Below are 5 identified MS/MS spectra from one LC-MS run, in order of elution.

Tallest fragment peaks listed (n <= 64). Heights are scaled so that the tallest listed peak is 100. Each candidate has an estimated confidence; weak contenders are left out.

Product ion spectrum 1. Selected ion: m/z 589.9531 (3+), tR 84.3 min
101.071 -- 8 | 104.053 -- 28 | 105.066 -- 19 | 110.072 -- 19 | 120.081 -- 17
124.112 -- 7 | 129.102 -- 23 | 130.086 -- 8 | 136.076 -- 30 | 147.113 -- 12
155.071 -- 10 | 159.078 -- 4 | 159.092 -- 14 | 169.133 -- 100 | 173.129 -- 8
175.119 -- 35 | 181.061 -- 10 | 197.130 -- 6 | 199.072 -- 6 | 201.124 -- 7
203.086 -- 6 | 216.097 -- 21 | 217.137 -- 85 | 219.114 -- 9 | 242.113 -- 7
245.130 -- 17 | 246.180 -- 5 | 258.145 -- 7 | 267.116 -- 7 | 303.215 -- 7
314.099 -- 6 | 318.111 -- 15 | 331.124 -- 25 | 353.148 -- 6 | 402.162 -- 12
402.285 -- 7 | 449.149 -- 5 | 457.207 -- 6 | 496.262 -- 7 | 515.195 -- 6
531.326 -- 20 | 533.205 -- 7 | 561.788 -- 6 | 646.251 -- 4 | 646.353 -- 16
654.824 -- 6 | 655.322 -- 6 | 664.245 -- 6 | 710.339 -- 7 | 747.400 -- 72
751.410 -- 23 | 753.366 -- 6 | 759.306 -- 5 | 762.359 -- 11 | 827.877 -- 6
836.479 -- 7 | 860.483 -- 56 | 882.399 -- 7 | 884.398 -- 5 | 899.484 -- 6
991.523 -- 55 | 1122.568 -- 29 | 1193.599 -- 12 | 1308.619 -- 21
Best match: IMSQDAMMITDEVKR
Conf.: 99%
Monoisotopic mass: 1766.8365 Da
Backbone bonds with an ion: 13 of 14
Ions assigned:
101.071 -- 8 "Imm-Q" | 104.053 -- 28 "Imm-M" | 105.066 -- 19 "?" | 110.072 -- 19 "?" | 120.081 -- 17 "?"
124.112 -- 7 "?" | 129.102 -- 23 "?" | 130.086 -- 8 "?" | 136.076 -- 30 "?" | 147.113 -- 12 "?"
155.071 -- 10 "?" | 159.078 -- 4 "?" | 159.092 -- 14 "?" | 169.133 -- 100 "?" | 173.129 -- 8 "?"
175.119 -- 35 "y1" | 181.061 -- 10 "?" | 197.130 -- 6 "?" | 199.072 -- 6 "?" | 201.124 -- 7 "?"
203.086 -- 6 "internal AM" | 216.097 -- 21 "internal SQ" | 217.137 -- 85 "a2" | 219.114 -- 9 "?" | 242.113 -- 7 "?"
245.130 -- 17 "b2" | 246.180 -- 5 "?" | 258.145 -- 7 "?" | 267.116 -- 7 "?" | 303.215 -- 7 "y2"
314.099 -- 6 "?" | 318.111 -- 15 "internal DAM" | 331.124 -- 25 "internal SQD" | 353.148 -- 6 "?" | 402.162 -- 12 "internal SQDA"
402.285 -- 7 "y3" | 449.149 -- 5 "internal DAMM" | 457.207 -- 6 "?" | 496.262 -- 7 "y8 2+" | 515.195 -- 6 "?"
531.326 -- 20 "y4" | 533.205 -- 7 "?" | 561.788 -- 6 "y9 2+" | 646.251 -- 4 "?" | 646.353 -- 16 "y5"
654.824 -- 6 "y11 2+" | 655.322 -- 6 "y11 2+ isotope" | 664.245 -- 6 "?" | 710.339 -- 7 "y12-NH3 2+" | 747.400 -- 72 "y6"
751.410 -- 23 "?" | 753.366 -- 6 "y13-H2O 2+" | 759.306 -- 5 "b7-H2O" | 762.359 -- 11 "y13 2+" | 827.877 -- 6 "y14 2+"
836.479 -- 7 "?" | 860.483 -- 56 "y7" | 882.399 -- 7 "?" | 884.398 -- 5 "?" | 899.484 -- 6 "?"
991.523 -- 55 "y8" | 1122.568 -- 29 "y9" | 1193.599 -- 12 "y10" | 1308.619 -- 21 "y11"

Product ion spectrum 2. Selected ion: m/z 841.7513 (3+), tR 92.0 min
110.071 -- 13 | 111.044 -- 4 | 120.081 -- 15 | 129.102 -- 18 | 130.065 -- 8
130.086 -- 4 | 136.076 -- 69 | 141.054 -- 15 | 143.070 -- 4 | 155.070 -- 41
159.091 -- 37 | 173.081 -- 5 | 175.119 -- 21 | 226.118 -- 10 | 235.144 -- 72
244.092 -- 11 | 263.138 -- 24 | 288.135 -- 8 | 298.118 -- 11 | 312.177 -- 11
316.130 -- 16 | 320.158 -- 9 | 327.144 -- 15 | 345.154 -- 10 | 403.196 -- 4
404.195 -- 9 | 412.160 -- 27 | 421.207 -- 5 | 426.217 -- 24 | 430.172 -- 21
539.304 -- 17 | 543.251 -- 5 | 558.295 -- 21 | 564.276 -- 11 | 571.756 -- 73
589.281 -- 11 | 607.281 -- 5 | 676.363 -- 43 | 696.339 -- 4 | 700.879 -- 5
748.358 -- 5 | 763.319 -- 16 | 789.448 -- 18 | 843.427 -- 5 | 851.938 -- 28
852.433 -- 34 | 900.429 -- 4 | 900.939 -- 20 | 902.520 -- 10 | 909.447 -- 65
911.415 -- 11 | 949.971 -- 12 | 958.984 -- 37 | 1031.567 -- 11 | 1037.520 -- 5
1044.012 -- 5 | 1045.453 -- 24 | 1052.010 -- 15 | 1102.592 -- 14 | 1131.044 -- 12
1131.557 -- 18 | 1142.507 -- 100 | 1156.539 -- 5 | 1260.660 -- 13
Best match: YVGTWVN(deam)GQQEGTAELIHLNHR
Conf.: 85%
Lower-ranked matches: YVGTWVNGQ(deam)QEGTAELIHLNHR (5%); YVGTWVNGQQ(deam)EGTAELIHLNHR (5%)
The fragments leave the site open.
Monoisotopic mass: 2522.2302 Da
Backbone bonds with an ion: 16 of 21
Ions assigned, taking the likeliest candidate:
110.071 -- 13 "Imm-H" | 111.044 -- 4 "?" | 120.081 -- 15 "?" | 129.102 -- 18 "?" | 130.065 -- 8 "?"
130.086 -- 4 "?" | 136.076 -- 69 "Imm-Y" | 141.054 -- 15 "?" | 143.070 -- 4 "?" | 155.070 -- 41 "?"
159.091 -- 37 "Imm-W" | 173.081 -- 5 "?" | 175.119 -- 21 "y1" | 226.118 -- 10 "?" | 235.144 -- 72 "a2"
244.092 -- 11 "?" | 263.138 -- 24 "b2" | 288.135 -- 8 "internal TW" | 298.118 -- 11 "?" | 312.177 -- 11 "y2"
316.130 -- 16 "?" | 320.158 -- 9 "b3" | 327.144 -- 15 "internal GTW-H2O" | 345.154 -- 10 "internal GTW" | 403.196 -- 4 "b4-H2O"
404.195 -- 9 "?" | 412.160 -- 27 "?" | 421.207 -- 5 "b4" | 426.217 -- 24 "y3" | 430.172 -- 21 "?"
539.304 -- 17 "y4" | 543.251 -- 5 "?" | 558.295 -- 21 "?" | 564.276 -- 11 "?" | 571.756 -- 73 "?"
589.281 -- 11 "b5-H2O" | 607.281 -- 5 "b5" | 676.363 -- 43 "y5" | 696.339 -- 4 "?" | 700.879 -- 5 "?"
748.358 -- 5 "?" | 763.319 -- 16 "?" | 789.448 -- 18 "y6" | 843.427 -- 5 "y15-NH3 2+" | 851.938 -- 28 "y15 2+"
852.433 -- 34 "y15 2+ isotope" | 900.429 -- 4 "y16-H2O 2+" | 900.939 -- 20 "y16-NH3 2+" | 902.520 -- 10 "y7" | 909.447 -- 65 "y16 2+"
911.415 -- 11 "?" | 949.971 -- 12 "y17-H2O 2+" | 958.984 -- 37 "y17 2+" | 1031.567 -- 11 "y8" | 1037.520 -- 5 "?"
1044.012 -- 5 "?" | 1045.453 -- 24 "?" | 1052.010 -- 15 "y18 2+" | 1102.592 -- 14 "y9" | 1131.044 -- 12 "y20 2+"
1131.557 -- 18 "?" | 1142.507 -- 100 "?" | 1156.539 -- 5 "?" | 1260.660 -- 13 "y11"

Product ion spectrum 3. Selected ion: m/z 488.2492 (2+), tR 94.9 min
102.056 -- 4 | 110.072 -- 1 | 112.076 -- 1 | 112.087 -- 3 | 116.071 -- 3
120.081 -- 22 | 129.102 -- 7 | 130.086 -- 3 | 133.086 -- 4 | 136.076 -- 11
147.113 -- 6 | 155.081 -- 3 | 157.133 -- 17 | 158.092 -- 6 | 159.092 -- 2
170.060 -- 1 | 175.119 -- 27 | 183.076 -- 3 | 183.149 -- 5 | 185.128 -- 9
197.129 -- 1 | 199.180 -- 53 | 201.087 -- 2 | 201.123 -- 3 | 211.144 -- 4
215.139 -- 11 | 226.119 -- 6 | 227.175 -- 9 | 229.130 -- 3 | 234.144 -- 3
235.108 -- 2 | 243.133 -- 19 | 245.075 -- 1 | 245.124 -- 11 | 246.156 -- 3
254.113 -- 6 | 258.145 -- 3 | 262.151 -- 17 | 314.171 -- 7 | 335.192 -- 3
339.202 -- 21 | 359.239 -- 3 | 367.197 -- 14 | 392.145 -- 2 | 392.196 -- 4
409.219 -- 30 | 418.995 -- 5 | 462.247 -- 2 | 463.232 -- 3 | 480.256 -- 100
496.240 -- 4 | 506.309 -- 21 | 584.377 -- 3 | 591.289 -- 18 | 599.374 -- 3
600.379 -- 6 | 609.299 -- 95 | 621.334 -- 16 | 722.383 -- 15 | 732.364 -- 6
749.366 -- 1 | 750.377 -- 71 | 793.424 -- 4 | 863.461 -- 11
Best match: (pyro)-QAALEAFSR
Conf.: 99%
Monoisotopic mass: 974.4821 Da
Backbone bonds with an ion: 7 of 8
Ions assigned:
102.056 -- 4 "Imm-E" | 110.072 -- 1 "?" | 112.076 -- 1 "?" | 112.087 -- 3 "Imm-R-NH3" | 116.071 -- 3 "?"
120.081 -- 22 "Imm-F" | 129.102 -- 7 "?" | 130.086 -- 3 "?" | 133.086 -- 4 "?" | 136.076 -- 11 "?"
147.113 -- 6 "?" | 155.081 -- 3 "a2" | 157.133 -- 17 "internal AL-CO" | 158.092 -- 6 "y1-NH3" | 159.092 -- 2 "?"
170.060 -- 1 "?" | 175.119 -- 27 "y1" | 183.076 -- 3 "b2" | 183.149 -- 5 "?" | 185.128 -- 9 "internal AL"
197.129 -- 1 "?" | 199.180 -- 53 "?" | 201.087 -- 2 "internal EA" | 201.123 -- 3 "?" | 211.144 -- 4 "?"
215.139 -- 11 "internal LE-CO" | 226.119 -- 6 "a3" | 227.175 -- 9 "?" | 229.130 -- 3 "?" | 234.144 -- 3 "?"
235.108 -- 2 "internal FS" | 243.133 -- 19 "internal LE" | 245.075 -- 1 "?" | 245.124 -- 11 "y2-NH3" | 246.156 -- 3 "?"
254.113 -- 6 "b3" | 258.145 -- 3 "?" | 262.151 -- 17 "y2" | 314.171 -- 7 "internal ALE" | 335.192 -- 3 "?"
339.202 -- 21 "a4" | 359.239 -- 3 "?" | 367.197 -- 14 "b4" | 392.145 -- 2 "?" | 392.196 -- 4 "y3-NH3"
409.219 -- 30 "y3" | 418.995 -- 5 "?" | 462.247 -- 2 "y4-H2O" | 463.232 -- 3 "y4-NH3" | 480.256 -- 100 "y4"
496.240 -- 4 "b5" | 506.309 -- 21 "?" | 584.377 -- 3 "?" | 591.289 -- 18 "y5-H2O" | 599.374 -- 3 "?"
600.379 -- 6 "?" | 609.299 -- 95 "y5" | 621.334 -- 16 "?" | 722.383 -- 15 "y6" | 732.364 -- 6 "?"
749.366 -- 1 "?" | 750.377 -- 71 "?" | 793.424 -- 4 "y7" | 863.461 -- 11 "?"

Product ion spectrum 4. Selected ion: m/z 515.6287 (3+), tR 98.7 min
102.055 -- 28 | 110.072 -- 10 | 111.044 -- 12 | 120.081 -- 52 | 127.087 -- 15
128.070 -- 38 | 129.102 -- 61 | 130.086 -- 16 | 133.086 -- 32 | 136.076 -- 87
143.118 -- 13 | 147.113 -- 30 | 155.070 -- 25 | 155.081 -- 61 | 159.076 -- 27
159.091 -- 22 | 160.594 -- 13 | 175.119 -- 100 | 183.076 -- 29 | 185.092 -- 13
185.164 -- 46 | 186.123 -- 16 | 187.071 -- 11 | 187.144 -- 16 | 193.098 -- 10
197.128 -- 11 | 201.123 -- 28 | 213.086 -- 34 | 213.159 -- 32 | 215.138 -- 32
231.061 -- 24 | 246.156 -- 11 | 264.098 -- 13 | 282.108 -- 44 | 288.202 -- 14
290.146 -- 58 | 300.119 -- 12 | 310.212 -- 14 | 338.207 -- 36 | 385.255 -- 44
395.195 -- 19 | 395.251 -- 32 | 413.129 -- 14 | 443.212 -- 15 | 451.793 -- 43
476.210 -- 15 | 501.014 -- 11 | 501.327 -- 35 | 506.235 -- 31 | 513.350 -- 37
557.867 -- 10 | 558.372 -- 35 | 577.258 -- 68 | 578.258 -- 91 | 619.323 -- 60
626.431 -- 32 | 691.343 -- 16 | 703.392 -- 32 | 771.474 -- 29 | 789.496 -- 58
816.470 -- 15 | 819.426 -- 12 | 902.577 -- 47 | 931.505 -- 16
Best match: EAN(deam)DIVLYLKPLR
Conf.: 99%
Monoisotopic mass: 1543.8610 Da
Backbone bonds with an ion: 9 of 12
Ions assigned:
102.055 -- 28 "a1" | 110.072 -- 10 "?" | 111.044 -- 12 "?" | 120.081 -- 52 "?" | 127.087 -- 15 "?"
128.070 -- 38 "?" | 129.102 -- 61 "?" | 130.086 -- 16 "?" | 133.086 -- 32 "?" | 136.076 -- 87 "Imm-Y"
143.118 -- 13 "?" | 147.113 -- 30 "?" | 155.070 -- 25 "?" | 155.081 -- 61 "?" | 159.076 -- 27 "?"
159.091 -- 22 "?" | 160.594 -- 13 "?" | 175.119 -- 100 "y1" | 183.076 -- 29 "b2-H2O" | 185.092 -- 13 "?"
185.164 -- 46 "?" | 186.123 -- 16 "?" | 187.071 -- 11 "?" | 187.144 -- 16 "?" | 193.098 -- 10 "?"
197.128 -- 11 "?" | 201.123 -- 28 "?" | 213.086 -- 34 "?" | 213.159 -- 32 "?" | 215.138 -- 32 "?"
231.061 -- 24 "?" | 246.156 -- 11 "?" | 264.098 -- 13 "?" | 282.108 -- 44 "?" | 288.202 -- 14 "y2"
290.146 -- 58 "?" | 300.119 -- 12 "?" | 310.212 -- 14 "?" | 338.207 -- 36 "?" | 385.255 -- 44 "y3"
395.195 -- 19 "?" | 395.251 -- 32 "y6 2+" | 413.129 -- 14 "b4-H2O" | 443.212 -- 15 "internal N(deam)DIV" | 451.793 -- 43 "y7 2+"
476.210 -- 15 "?" | 501.014 -- 11 "?" | 501.327 -- 35 "y8 2+" | 506.235 -- 31 "?" | 513.350 -- 37 "y4"
557.867 -- 10 "y9 2+" | 558.372 -- 35 "?" | 577.258 -- 68 "?" | 578.258 -- 91 "?" | 619.323 -- 60 "?"
626.431 -- 32 "y5" | 691.343 -- 16 "?" | 703.392 -- 32 "?" | 771.474 -- 29 "?" | 789.496 -- 58 "y6"
816.470 -- 15 "?" | 819.426 -- 12 "?" | 902.577 -- 47 "y7" | 931.505 -- 16 "?"

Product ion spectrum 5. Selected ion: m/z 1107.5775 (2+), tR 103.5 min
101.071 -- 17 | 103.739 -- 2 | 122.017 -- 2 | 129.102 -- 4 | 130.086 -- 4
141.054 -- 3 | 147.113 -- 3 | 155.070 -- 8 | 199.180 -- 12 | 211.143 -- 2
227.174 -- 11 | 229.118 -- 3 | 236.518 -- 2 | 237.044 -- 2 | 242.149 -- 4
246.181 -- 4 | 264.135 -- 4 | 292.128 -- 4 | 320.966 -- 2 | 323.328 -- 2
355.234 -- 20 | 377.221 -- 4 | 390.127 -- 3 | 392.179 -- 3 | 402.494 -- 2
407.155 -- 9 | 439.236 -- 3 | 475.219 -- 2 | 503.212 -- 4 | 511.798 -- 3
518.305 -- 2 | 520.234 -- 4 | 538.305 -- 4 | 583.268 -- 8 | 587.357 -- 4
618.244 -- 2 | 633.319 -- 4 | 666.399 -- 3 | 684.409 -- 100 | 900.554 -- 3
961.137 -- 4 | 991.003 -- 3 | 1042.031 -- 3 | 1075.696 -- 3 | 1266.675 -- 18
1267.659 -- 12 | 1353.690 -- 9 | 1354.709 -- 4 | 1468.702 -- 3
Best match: LLQYDLDSPLQEDPPLMVK
Conf.: 90%
Monoisotopic mass: 2213.1290 Da
Backbone bonds with an ion: 9 of 18
Ions assigned:
101.071 -- 17 "Imm-Q" | 103.739 -- 2 "?" | 122.017 -- 2 "?" | 129.102 -- 4 "y1-H2O" | 130.086 -- 4 "y1-NH3"
141.054 -- 3 "?" | 147.113 -- 3 "y1" | 155.070 -- 8 "?" | 199.180 -- 12 "a2" | 211.143 -- 2 "internal PL"
227.174 -- 11 "b2" | 229.118 -- 3 "internal DL" | 236.518 -- 2 "?" | 237.044 -- 2 "?" | 242.149 -- 4 "internal LQ"
246.181 -- 4 "y2" | 264.135 -- 4 "internal QY-CO" | 292.128 -- 4 "internal QY" | 320.966 -- 2 "?" | 323.328 -- 2 "?"
355.234 -- 20 "b3" | 377.221 -- 4 "y3" | 390.127 -- 3 "?" | 392.179 -- 3 "internal YDL" | 402.494 -- 2 "?"
407.155 -- 9 "internal QYD" | 439.236 -- 3 "internal PPLM" | 475.219 -- 2 "?" | 503.212 -- 4 "?" | 511.798 -- 3 "?"
518.305 -- 2 "?" | 520.234 -- 4 "?" | 538.305 -- 4 "internal PPLMV" | 583.268 -- 8 "internal PLQED" | 587.357 -- 4 "y5"
618.244 -- 2 "?" | 633.319 -- 4 "b5" | 666.399 -- 3 "?" | 684.409 -- 100 "y6" | 900.554 -- 3 "?"
961.137 -- 4 "?" | 991.003 -- 3 "?" | 1042.031 -- 3 "y18-H2O 2+" | 1075.696 -- 3 "?" | 1266.675 -- 18 "y11"
1267.659 -- 12 "?" | 1353.690 -- 9 "?" | 1354.709 -- 4 "?" | 1468.702 -- 3 "?"

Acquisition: The sample was taken from Homo sapiens. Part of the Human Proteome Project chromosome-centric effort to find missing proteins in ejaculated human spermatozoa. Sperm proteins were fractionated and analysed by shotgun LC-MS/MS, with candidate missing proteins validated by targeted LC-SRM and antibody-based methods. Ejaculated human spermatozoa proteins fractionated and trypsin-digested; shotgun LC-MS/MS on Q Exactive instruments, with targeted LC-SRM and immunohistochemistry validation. Recorded for this sample: material: ejaculated spermatozoa. Proteins were digested with trypsin. Spectra were acquired by HCD fragmentation.